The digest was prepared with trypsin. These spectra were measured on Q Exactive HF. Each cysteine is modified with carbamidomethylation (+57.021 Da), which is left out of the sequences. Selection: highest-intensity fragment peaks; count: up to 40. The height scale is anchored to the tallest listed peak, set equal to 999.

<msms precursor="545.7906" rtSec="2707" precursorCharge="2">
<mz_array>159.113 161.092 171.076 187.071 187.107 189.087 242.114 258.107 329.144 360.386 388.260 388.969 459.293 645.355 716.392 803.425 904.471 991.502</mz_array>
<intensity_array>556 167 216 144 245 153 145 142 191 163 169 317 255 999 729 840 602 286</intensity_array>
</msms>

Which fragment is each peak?
- a2, 159.113
- int(ST-CO), 161.092
- int(ST-H2O), 171.076
- int(GE), 187.071
- b2, 187.107
- int(ST), 189.087
- int(AGE), 258.107
- int(EAQ), 329.144
- y4, 459.293
- y6, 645.355
- y7, 716.392
- y8, 803.425
- y9, 904.471
- y10, 991.502

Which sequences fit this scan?
VSTSAGEAQLK
Match probability: 0.99
Other possibilities: none

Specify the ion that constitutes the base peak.
The peak at m/z 645.355 is assigned to y6, which represents the last 6 residues (GEAQLK), charge 1+.

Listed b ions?
b2.

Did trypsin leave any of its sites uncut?
No missed cleavages.